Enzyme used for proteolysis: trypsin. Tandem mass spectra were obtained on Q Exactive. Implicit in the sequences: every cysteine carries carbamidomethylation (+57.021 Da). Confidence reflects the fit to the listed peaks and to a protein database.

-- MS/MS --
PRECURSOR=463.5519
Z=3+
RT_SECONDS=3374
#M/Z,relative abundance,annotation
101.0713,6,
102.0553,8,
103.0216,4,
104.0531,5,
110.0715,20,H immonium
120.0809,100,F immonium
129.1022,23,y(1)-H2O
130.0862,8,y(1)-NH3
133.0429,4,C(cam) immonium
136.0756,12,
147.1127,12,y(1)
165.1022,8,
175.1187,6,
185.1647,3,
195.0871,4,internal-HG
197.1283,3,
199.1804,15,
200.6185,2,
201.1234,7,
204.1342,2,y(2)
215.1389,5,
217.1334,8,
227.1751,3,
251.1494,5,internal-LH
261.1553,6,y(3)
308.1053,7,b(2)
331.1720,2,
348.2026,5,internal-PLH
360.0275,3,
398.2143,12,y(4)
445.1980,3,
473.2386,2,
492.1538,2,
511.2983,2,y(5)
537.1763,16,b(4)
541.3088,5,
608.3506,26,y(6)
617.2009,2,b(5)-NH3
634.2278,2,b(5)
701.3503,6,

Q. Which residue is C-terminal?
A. Lysine (K).

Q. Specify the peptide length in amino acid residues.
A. 12 residues in total.

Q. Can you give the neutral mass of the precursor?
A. Taking the proton mass 1.00728 off the m/z and then multiplying by 3 gives 1387.634 Da.

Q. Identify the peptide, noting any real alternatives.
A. FCDNPFPLHGGK
Estimated confidence: 99%

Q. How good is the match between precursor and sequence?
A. The calculated m/z equals 463.5520; accordingly, the error equals -0.3 ppm.

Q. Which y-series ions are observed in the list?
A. y1, y2, y3, y4, y5 and y6.